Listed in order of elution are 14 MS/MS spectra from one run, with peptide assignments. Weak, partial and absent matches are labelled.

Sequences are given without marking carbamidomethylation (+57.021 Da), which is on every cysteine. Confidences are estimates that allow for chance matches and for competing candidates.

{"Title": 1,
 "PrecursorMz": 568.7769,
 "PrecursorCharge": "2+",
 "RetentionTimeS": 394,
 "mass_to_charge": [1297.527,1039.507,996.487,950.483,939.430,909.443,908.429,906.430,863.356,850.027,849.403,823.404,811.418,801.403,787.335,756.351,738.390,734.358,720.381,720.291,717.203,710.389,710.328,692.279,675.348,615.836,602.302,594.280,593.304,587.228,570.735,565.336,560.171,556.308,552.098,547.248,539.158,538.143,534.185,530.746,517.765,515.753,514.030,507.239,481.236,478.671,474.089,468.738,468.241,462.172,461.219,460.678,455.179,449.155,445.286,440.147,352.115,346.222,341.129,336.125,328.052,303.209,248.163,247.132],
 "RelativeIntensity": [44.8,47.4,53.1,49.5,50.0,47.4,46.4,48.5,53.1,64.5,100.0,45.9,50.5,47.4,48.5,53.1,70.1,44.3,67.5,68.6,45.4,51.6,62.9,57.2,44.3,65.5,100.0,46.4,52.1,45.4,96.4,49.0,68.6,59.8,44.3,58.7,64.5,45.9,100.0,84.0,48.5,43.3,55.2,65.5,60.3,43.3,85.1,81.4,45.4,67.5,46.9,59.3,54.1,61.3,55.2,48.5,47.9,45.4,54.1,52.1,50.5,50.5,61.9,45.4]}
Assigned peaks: none made
Best hit: unidentified

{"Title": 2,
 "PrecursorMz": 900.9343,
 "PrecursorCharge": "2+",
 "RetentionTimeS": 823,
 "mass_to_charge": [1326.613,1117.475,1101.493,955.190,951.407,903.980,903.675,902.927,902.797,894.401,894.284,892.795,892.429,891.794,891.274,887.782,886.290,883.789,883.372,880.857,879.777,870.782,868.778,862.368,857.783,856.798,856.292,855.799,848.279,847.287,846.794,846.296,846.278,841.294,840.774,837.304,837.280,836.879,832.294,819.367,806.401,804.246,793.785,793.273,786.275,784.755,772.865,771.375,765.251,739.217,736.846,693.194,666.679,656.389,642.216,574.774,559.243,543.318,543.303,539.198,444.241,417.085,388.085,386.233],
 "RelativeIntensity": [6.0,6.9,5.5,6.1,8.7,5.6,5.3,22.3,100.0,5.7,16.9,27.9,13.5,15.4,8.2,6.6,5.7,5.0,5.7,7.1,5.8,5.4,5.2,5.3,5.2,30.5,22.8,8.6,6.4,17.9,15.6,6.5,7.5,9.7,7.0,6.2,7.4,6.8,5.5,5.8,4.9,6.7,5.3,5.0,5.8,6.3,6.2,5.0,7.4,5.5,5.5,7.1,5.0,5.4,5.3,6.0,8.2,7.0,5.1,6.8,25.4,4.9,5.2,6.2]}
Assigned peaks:
444.241,y4
543.318,y5 +V
656.389,y6 +L
736.846,y14++
836.879,y16++ +EA
951.407,b9
819.367,b8-NH3
892.429,precursor-NH3++
Best hit: KEAFGSTDDGHLVPAEK
P(correct): 0.90
Other candidates: none

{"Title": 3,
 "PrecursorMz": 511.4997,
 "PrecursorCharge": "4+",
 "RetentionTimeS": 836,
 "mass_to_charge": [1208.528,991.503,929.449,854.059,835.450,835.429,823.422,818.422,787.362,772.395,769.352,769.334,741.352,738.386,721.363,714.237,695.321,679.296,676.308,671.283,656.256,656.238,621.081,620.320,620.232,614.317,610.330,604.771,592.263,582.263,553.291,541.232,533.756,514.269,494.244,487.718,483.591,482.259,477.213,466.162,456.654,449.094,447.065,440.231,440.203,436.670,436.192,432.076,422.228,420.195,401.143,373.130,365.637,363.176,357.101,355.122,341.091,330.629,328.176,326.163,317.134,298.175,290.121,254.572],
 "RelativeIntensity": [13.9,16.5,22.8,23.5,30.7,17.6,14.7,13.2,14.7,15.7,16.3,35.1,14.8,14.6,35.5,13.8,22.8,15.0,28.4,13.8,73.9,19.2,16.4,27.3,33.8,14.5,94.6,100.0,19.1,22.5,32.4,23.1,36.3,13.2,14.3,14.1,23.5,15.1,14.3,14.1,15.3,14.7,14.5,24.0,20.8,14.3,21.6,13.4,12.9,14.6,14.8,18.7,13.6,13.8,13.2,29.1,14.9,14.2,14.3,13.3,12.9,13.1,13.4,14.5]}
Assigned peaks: none made
Best hit: unidentified

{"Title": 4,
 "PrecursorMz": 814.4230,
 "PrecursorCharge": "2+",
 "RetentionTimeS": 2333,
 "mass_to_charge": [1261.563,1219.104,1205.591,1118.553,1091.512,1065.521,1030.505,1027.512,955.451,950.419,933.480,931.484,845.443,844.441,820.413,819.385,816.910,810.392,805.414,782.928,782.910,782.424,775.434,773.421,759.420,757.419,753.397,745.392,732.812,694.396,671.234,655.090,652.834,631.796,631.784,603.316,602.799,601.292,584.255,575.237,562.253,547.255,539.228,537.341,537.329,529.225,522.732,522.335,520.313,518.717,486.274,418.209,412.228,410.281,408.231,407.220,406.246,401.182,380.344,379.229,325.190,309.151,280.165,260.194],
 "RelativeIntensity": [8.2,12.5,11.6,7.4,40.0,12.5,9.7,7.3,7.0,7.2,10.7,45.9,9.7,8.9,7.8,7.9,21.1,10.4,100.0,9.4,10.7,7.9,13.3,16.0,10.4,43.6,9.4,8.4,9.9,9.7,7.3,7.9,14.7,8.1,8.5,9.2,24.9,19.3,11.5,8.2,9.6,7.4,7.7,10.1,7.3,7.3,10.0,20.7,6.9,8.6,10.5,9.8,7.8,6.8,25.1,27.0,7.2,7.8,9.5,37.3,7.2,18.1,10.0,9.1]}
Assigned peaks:
757.419,y7
844.441,y8 +S
931.484,y9 +S
1091.512,y10 +C
602.799,y11++ +I
325.190,b3 +QPV
537.341,b5 +VI
1027.512,y10-CH4SO
406.246,b4-H2O
407.220,b4-NH3
520.313,b5-NH3
782.424,precursor-CH4SO++
805.414,precursor-H2O++
401.182,internal PGVM[+15.9949]
782.928,precursor-CH4SO++ isotope
Best hit: QPVVICSSPGVM[+15.9949]LPK
P(correct): 0.90
Other candidates: none

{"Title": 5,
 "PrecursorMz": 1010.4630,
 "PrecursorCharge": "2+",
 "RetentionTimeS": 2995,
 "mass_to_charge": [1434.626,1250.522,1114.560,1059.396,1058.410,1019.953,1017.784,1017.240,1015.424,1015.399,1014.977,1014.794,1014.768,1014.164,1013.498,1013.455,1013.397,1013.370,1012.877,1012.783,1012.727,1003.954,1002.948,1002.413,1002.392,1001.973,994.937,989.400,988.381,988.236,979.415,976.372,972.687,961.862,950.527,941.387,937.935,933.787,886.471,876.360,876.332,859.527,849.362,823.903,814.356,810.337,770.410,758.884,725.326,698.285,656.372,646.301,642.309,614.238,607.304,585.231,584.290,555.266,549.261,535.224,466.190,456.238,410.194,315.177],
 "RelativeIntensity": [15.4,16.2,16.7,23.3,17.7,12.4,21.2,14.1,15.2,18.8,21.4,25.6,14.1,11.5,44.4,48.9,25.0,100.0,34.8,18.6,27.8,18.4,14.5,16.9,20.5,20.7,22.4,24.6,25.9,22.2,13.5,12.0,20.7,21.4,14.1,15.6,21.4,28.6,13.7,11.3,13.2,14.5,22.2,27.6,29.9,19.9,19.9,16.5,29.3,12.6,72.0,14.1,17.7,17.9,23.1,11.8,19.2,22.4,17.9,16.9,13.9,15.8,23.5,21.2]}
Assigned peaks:
535.224,y4
698.285,y5 +Y
989.400,y7 +QY
1250.522,y9 +FN
315.177,b2 +KW
656.372,b5 +EVL
770.410,b6 +N
1013.498,b8-H2O
Best hit: KWEVLNFNQYYEACR
P(correct): 0.90
Other candidates: none

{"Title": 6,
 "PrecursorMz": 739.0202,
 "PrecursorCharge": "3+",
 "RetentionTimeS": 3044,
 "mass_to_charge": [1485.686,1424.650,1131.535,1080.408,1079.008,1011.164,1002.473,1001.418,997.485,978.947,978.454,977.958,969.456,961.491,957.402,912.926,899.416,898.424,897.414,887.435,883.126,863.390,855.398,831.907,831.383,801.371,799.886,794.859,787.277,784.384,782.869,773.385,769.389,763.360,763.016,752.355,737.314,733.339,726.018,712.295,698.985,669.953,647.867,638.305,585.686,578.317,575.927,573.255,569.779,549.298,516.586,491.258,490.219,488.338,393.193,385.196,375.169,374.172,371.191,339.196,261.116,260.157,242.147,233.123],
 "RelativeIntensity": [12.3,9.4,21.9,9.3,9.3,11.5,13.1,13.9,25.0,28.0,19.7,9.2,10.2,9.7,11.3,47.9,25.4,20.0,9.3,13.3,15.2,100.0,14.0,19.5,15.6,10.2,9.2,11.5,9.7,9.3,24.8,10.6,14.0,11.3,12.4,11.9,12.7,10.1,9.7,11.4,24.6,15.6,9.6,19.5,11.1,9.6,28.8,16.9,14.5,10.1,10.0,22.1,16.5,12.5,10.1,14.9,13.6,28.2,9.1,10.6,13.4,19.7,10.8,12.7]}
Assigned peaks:
260.157,y2 +QL
773.385,y7
1131.535,y10 +KDD
977.958,y19++
261.116,b2 +YP
573.255,b6
769.389,b8 +PV
898.424,b9 +E
997.485,b10 +V
863.390,b17++
912.926,b18++ +V
978.454,b19++ +M
242.147,y2-H2O
374.172,y3-NH3
1424.650,b14-H2O
969.456,b19-H2O++
233.123,a2
733.339,precursor-NH3+++
978.947,b19++ isotope
Best hit: YPPGGTPVEVSKDDPGEVMQL
P(correct): 0.90
Other candidates: none

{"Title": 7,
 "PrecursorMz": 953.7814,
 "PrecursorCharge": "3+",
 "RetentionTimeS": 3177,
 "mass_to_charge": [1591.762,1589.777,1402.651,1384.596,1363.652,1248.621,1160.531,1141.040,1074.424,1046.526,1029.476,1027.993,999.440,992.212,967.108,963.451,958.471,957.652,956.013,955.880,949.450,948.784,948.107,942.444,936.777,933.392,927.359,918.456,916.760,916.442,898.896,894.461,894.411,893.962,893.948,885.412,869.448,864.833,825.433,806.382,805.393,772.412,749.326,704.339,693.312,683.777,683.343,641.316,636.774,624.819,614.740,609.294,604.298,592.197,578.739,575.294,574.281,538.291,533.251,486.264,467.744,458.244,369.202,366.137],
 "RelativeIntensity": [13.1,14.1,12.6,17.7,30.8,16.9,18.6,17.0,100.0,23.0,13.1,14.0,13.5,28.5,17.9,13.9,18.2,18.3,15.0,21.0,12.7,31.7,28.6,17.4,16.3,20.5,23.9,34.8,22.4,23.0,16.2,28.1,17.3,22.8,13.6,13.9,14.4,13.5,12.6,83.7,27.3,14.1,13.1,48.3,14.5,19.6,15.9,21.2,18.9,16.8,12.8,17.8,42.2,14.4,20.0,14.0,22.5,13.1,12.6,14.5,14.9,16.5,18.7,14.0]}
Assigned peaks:
369.202,y3 +GHR
704.339,y6 +TAY
805.393,y7 +T
1046.526,y9 +QI
1248.621,y11 +TT
624.819,y11++
1589.777,y14 +NIN
927.359,b8
1074.424,b9 +F
1384.596,b12 +PVN
1027.993,b18++
958.471,y17-NH3++
898.896,b16-NH3++
948.107,precursor-NH3+++
Best hit: [+42.0106]-AHSQNSMEFPVNINTTQITTAYGHR
P(correct): 0.90
Other candidates: none

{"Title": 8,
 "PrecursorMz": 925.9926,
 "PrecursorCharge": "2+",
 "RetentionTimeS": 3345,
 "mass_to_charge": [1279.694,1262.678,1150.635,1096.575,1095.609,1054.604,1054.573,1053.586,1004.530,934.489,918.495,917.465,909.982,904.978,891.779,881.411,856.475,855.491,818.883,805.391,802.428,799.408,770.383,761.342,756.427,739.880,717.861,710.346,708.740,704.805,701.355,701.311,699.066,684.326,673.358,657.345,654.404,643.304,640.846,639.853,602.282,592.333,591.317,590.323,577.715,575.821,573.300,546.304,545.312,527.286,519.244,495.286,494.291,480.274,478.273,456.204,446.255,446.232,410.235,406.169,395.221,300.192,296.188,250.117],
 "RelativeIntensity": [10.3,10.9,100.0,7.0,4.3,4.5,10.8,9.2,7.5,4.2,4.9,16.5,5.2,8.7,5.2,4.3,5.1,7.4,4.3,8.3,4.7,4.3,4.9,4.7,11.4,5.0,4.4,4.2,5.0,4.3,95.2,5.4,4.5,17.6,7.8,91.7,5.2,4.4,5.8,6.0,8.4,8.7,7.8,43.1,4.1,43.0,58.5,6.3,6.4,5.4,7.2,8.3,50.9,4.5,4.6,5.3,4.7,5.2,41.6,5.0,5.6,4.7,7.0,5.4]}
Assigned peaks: none made
Best hit: unassigned

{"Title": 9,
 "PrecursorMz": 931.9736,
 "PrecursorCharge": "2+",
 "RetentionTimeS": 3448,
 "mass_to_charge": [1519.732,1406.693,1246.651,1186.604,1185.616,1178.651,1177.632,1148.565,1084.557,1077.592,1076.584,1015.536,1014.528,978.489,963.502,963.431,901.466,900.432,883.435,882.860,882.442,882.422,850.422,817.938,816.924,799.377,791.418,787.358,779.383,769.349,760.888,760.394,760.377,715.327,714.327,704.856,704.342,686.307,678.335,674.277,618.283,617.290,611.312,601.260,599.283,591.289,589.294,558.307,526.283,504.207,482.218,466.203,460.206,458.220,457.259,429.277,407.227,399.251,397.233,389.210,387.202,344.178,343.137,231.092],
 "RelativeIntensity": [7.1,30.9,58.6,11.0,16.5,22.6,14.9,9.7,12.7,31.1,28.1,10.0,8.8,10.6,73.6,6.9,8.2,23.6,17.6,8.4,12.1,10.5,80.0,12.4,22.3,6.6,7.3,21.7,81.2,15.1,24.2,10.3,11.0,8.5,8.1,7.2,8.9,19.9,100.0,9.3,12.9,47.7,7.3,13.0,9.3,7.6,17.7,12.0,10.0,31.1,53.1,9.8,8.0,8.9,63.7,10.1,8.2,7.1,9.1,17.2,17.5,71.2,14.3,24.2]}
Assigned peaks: none made
Best hit: not identified

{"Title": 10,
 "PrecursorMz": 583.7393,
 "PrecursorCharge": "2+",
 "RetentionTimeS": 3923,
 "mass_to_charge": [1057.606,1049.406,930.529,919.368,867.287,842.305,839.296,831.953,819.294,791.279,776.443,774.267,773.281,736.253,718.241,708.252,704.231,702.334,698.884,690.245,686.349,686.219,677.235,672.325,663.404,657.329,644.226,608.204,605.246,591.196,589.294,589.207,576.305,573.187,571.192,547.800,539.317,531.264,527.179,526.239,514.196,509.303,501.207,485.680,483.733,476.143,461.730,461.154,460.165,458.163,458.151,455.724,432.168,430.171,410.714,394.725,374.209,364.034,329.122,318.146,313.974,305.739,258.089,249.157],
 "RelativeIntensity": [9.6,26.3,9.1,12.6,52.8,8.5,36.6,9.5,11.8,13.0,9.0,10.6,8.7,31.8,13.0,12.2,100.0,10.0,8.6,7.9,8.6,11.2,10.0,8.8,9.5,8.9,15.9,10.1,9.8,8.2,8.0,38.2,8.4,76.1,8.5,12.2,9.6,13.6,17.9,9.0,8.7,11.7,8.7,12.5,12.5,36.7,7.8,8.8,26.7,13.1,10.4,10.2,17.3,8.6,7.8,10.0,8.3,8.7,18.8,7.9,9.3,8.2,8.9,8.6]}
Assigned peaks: none made
Best hit: no confident match

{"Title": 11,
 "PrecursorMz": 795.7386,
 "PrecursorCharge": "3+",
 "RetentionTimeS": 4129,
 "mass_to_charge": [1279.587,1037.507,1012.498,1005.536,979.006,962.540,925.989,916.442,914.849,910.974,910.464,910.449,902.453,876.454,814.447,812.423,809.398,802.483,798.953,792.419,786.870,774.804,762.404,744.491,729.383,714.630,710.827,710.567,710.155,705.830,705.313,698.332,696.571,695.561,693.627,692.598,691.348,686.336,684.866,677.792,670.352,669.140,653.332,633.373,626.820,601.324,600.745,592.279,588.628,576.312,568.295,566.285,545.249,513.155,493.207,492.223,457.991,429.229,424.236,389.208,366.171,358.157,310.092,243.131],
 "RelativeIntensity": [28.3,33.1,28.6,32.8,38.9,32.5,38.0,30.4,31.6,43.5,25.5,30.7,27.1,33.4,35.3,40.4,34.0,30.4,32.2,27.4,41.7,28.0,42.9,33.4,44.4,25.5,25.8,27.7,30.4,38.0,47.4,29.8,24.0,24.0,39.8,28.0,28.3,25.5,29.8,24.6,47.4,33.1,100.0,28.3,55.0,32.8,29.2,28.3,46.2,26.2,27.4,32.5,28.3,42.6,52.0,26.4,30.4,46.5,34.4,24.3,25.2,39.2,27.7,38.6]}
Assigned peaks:
691.348,y12++
910.464,y16++
979.006,y17++ +H
429.229,b4
566.285,b5 +H
762.404,b7 +PV
Best hit: SLLDHPVLEELDLSHNLIGDR
P(correct): 0.60
Other candidates: something unlisted, probability 0.40

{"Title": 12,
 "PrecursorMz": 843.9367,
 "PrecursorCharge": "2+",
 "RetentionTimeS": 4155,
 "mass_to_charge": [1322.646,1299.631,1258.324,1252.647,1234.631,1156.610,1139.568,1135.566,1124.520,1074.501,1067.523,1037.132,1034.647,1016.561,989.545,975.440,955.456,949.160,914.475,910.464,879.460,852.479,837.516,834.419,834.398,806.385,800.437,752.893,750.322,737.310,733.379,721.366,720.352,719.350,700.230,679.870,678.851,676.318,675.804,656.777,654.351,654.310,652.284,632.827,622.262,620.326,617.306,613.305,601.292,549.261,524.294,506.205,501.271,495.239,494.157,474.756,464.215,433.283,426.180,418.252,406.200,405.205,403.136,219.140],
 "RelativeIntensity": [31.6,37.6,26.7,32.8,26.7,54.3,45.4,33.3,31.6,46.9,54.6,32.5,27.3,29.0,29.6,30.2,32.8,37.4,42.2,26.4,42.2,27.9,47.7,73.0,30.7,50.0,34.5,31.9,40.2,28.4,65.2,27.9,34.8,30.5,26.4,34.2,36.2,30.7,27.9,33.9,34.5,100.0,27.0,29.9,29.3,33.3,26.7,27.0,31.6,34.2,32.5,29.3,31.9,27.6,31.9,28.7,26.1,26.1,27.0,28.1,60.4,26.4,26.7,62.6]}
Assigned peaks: none made
Best hit: not identified

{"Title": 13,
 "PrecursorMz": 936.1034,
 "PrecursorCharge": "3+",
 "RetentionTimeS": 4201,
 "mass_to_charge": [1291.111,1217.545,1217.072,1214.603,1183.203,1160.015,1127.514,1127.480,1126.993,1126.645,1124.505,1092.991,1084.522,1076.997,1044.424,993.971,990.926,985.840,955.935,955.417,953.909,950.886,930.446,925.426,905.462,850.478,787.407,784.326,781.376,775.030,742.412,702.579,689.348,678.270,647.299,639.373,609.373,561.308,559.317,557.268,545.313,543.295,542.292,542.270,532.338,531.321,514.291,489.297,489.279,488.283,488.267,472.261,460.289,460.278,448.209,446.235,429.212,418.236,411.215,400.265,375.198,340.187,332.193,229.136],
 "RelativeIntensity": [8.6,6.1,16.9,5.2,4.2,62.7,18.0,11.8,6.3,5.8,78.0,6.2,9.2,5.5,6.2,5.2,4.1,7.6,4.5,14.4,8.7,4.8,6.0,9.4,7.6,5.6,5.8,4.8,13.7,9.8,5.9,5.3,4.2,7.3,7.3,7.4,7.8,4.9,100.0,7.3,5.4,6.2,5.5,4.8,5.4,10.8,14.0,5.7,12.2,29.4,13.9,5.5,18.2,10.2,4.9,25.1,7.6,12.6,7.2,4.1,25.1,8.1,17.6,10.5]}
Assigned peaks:
448.209,y4
1124.505,y21++
1160.015,y22++ +A
375.198,b3 +LNF
488.283,b4 +L
559.317,b5 +A
955.417,y9-CH4SO
542.292,b5-NH3
460.289,a4
531.321,a5
332.193,internal FLA
411.215,internal LAPE
446.235,internal NFLA
Best hit: LNFLAPELPAVAEFSTSETM[+15.9949]GHSADR
P(correct): 0.60
Other candidates: something unlisted, probability 0.40

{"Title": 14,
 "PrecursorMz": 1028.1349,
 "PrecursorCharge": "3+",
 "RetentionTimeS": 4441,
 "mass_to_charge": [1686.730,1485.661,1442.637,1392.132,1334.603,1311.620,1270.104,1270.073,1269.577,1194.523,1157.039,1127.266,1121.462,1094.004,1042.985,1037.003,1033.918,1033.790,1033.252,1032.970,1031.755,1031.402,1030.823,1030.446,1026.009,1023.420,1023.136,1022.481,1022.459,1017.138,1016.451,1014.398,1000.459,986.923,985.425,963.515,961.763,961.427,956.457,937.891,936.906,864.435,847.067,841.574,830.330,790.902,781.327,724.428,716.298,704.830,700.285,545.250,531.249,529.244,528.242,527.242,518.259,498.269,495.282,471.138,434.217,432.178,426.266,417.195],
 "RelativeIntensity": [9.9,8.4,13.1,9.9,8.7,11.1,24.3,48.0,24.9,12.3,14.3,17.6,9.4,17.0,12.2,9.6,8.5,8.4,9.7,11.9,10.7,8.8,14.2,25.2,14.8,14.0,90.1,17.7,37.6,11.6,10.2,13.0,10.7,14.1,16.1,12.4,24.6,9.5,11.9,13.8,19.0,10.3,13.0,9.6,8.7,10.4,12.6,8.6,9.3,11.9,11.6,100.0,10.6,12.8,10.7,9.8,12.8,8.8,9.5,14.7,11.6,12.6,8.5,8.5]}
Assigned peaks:
716.298,y11++
1269.577,y22++
417.195,b4
545.250,b5 +Q
527.242,b5-H2O
1022.459,precursor-NH3+++
1270.073,y22++ isotope
Best hit: LSTDQPEEVLVNVVGALGECCQEHENR
P(correct): 0.60
Other candidates: something unlisted, probability 0.40

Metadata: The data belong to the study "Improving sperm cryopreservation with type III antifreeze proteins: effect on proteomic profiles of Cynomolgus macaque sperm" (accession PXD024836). Sample details: organism: Macaca fascicularis; material: sperm. Cleavage enzyme: trypsin. Instrument | timsTOF Pro.